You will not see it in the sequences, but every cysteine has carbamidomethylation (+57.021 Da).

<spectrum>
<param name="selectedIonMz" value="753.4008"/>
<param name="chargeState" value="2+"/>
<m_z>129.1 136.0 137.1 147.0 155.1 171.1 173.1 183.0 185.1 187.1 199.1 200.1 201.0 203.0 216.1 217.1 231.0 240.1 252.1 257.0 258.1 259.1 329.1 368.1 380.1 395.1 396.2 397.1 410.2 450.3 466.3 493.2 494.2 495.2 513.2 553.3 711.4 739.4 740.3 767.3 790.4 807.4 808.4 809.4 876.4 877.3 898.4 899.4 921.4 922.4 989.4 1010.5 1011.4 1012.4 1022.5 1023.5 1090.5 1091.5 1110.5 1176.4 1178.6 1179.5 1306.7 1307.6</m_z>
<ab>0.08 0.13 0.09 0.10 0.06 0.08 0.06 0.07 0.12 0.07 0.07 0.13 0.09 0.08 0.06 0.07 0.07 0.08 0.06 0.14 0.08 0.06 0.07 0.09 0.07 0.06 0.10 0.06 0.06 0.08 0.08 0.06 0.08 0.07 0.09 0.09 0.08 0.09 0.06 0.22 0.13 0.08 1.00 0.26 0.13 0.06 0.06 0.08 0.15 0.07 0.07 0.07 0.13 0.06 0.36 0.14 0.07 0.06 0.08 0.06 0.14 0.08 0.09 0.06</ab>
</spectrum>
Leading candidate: AQGAGVTLPPTPSGSR(+10.01)
Match probability: 0.99
PTMs: a heavy SILAC label on R16; Molecular formula: C57[13C]6H106N16[15N]4O22; Error: -0.2 ppm; Matched intensity: 52%; Bonds covered: 11 of 15; From protein: Pyridoxal-dependent decarboxylase domain-containing protein 1 (PDXDC1, Q6P996); Observed mass: 1504.787 Da; Order not shown by the fragments: A1-Q2, G5-V6, P10-T11, G14-S15
Labelled peaks:
m/z 183.0: b(2)-NH3
m/z 185.1: y(1)
m/z 200.1: b(2)
m/z 240.1: b(3)-NH3
m/z 257.0: b(3)
m/z 329.1: y(3)
m/z 368.1: b(5)-NH3
m/z 466.3: b(6)-H2O
m/z 513.2: y(5)
m/z 711.4: y(7)
m/z 790.4: y(8)-H2O
m/z 808.4: y(8)
m/z 809.4: y(8) isotope
m/z 921.4: y(9)
m/z 922.4: y(9) isotope
m/z 1022.5: y(10)
m/z 1023.5: y(10) isotope
m/z 1090.5: b(12)
m/z 1091.5: b(12) isotope
m/z 1178.6: y(12)
m/z 1179.5: y(12) isotope
m/z 1306.7: y(14)
m/z 1307.6: y(14) isotope

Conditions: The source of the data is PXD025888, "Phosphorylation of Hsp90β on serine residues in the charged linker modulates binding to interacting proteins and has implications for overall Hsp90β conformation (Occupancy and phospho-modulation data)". Sample source (organism): Homo sapiens. The data come from Orbitrap Fusion. Fragment m/z values are accurate only to about 0.5.